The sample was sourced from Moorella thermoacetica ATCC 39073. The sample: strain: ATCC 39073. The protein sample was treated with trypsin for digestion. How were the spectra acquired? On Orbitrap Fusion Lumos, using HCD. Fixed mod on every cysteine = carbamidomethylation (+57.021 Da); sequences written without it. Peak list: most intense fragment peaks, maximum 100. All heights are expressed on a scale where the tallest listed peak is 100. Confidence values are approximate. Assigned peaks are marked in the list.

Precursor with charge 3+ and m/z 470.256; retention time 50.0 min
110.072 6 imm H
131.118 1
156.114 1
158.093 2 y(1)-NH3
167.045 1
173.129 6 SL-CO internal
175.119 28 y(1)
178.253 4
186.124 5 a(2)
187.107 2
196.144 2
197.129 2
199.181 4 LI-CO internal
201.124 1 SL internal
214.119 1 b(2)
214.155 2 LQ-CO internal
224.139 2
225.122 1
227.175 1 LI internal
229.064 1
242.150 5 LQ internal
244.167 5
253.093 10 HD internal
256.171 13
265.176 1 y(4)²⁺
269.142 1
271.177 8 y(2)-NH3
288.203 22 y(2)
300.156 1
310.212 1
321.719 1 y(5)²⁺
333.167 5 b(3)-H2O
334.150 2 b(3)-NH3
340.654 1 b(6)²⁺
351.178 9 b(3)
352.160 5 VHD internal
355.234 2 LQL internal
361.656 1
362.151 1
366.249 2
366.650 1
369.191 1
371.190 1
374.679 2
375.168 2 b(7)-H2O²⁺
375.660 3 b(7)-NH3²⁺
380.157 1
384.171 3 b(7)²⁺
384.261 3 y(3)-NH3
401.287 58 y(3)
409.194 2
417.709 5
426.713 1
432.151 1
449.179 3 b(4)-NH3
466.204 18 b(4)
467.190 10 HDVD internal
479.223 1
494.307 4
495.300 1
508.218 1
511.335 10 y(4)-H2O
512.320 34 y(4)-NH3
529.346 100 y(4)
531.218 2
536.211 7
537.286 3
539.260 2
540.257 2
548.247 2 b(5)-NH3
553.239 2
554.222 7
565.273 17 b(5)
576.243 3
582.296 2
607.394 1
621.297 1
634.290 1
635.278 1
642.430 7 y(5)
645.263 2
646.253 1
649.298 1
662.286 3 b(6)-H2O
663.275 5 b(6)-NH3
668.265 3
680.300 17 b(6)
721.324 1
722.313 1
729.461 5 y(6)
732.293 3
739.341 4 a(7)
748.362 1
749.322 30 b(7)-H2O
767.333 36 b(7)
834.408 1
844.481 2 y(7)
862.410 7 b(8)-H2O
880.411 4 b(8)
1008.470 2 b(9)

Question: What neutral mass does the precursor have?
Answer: 1407.746 Da, the result of (m/z minus 1.00728) times 3.

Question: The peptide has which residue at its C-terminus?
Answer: Arginine (R)

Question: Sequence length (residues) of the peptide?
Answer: 12 residues.

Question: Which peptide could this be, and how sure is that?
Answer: NVHDVDSLQLIR
Estimated confidence: 0.99

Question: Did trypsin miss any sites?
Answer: Zero missed sites.